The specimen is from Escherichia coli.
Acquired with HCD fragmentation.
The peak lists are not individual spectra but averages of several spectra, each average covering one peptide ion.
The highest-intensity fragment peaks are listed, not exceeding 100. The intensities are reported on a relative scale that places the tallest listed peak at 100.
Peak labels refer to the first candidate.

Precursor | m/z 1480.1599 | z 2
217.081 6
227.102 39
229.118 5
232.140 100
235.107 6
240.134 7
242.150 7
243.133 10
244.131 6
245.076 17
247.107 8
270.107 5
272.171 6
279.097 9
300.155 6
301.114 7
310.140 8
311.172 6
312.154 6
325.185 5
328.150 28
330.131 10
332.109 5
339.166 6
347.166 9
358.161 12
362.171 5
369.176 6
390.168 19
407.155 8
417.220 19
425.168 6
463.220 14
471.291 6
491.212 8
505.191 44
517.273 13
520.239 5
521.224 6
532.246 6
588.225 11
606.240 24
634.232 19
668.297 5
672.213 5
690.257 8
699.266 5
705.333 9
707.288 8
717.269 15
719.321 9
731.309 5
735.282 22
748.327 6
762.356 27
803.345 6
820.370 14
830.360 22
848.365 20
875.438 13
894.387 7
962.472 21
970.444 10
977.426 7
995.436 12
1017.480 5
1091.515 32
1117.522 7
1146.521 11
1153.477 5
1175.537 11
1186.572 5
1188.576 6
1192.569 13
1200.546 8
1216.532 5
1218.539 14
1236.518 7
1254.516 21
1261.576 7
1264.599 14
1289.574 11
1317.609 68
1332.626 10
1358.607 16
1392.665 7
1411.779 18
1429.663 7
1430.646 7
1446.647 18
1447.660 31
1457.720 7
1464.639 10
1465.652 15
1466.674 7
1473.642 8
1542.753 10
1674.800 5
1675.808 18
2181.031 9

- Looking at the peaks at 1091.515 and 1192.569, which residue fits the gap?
  Here the gap is 101.054, a match for threonine (T) with its residue mass of 101.048.

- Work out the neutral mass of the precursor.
  It is 2958.305 Da, since (m/z − 1.00728) × 2 gives that value.

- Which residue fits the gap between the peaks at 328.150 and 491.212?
  A residue mass of 163.063, that of tyrosine (Y), matches the observed gap of 163.062.

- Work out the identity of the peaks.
  232.140 y2 +GR; 347.166 y3 +D; 517.273 y5 +GL; 705.333 y7 +GM; 762.356 y8 +G; 875.438 y9 +I; 962.472 y10 +S; 1091.515 y11 +E; 1192.569 y12 +T; 328.150 b3 +TPE; 491.212 b4 +Y; 606.240 b5 +D; 735.282 b6 +E; 848.365 b7 +L; 995.436 b8 +F; 1175.537 y12-17; 310.140 b3-18; 588.225 b5-18; 717.269 b6-18; 830.360 b7-18; 977.426 b8-18; 300.155 a3; 463.220 a4; 707.288 a6; 820.370 a7; 358.161 int(DEL); 390.168 int(PEY); 505.191 int(PEYD); 521.224 int(YDEL); 634.232 int(PEYDE)

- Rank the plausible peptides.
  TPEYDELFSGD[+45.9877]PIWATESIGGMGLDGR [almost certain]

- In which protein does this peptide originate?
  Formate acetyltransferase 1 (pflB, P09373), residues 321 to 347.

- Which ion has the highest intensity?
  At m/z 232.140 the ion is y2, which denotes the last 2 residues (GR), charge 1+.

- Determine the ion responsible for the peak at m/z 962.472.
  The peak at m/z 962.472 is the ion y10, which here means the last 10 residues (SIGGMGLDGR), charge 1+.

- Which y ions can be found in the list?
  y2, y3, y5, y7, y8, y9, y10, y11 and y12.